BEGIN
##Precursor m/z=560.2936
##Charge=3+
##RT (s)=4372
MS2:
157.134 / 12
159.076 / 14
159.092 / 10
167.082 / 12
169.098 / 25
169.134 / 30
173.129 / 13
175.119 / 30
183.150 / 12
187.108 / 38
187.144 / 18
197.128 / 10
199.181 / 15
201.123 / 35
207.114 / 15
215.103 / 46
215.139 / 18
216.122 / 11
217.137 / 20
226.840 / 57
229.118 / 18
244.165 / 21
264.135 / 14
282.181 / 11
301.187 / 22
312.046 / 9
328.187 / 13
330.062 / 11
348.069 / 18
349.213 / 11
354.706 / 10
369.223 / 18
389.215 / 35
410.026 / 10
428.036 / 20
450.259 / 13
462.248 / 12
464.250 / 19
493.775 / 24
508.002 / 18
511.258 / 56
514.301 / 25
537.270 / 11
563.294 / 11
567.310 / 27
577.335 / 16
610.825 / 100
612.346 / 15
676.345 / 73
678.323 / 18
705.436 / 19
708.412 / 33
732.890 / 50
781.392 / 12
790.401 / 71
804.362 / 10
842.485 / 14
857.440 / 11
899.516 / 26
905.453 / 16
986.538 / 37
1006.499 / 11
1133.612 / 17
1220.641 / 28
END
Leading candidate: VDLMSFSGHKIYGPK (confidence 99%)
Matched intensity: 50%
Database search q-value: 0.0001
Source protein: Cysteine desulfurase IscS (iscS, P0A6B9)
Protein positions: 197-211
Organism: Escherichia coli
Neutral mass: 1677.859 Da
Ions assigned: 187.108 [a2], 201.123 [int. DL-CO], 215.103 [b2], 229.118 [int. DL], 244.165 [y2], 301.187 [y3], 328.187 [b3], 450.259 [y8^2], 464.250 [y4], 493.775 [y9^2], 567.310 [y10^2], 577.335 [y5], 610.825 [y11^2], 676.345 [y12^2], 705.436 [y6], 732.890 [y13^2], 781.392 [y14-H2O^2], 790.401 [y14^2], 842.485 [y7], 899.516 [y8], 986.538 [y9], 1133.612 [y10], 1220.641 [y11]

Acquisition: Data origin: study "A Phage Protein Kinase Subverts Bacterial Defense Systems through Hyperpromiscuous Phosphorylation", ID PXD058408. Material from Escherichia coli was analysed. Conditions of this sample: material: cells. Protein digestion was performed with trypsin. How were the ions fragmented? By HCD.